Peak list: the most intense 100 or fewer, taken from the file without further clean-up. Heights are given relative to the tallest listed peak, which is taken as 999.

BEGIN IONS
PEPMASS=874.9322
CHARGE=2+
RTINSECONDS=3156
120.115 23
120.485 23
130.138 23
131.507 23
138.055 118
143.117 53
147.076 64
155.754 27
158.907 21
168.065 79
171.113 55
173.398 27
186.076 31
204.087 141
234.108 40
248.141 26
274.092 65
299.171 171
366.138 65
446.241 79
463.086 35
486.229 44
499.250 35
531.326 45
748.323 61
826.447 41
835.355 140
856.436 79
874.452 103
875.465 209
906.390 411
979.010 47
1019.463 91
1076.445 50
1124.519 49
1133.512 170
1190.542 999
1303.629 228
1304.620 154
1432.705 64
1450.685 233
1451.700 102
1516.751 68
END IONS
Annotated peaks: 147.076: y1 +Q, 234.108: y2 +S, 748.323: y6, 835.355: y7 +S, 906.390: y8 +A, 1019.463: y9 +I, 1133.512: y10 +N, 1190.542: y11 +G, 1303.629: y12 +L, 1450.685: y13 +F, 171.113: b2 +GL, 299.171: b3 +Q, 446.241: b4 +F, 1432.705: y13-18, 826.447: b8-17, 143.117: a2, 1451.700: y13 13C
Top hit: GLQFLGNIASRNEDSQ [0.99]
Elemental formula: C73H117N23O27
Calculated monoisotopic mass: 1747.8489 Da
Precursor error: +0.5 ppm
Intensity explained: 65%
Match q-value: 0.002
Organism: Homo sapiens

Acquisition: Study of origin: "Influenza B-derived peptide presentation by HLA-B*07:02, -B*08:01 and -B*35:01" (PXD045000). Sample: Homo sapiens. Cryomilled cell lysis, HLA-I immunoaffinity purification with W6/32, acid elution, RP-HPLC fractionation pooled into 9 pools, iRT peptides spiked; DDA LC-MS/MS on Q Exactive Plus. Sample conditions: strain: C1R.B*07:02; material: B-lymphoblastoid cells; genotype: transfected with HLA-B*07:02; treatment: uninfected; extract: HLA class I peptides immunopurified with W6/32 antibody; fraction: pool 2. No enzymatic digestion preceded the measurement of these peptides.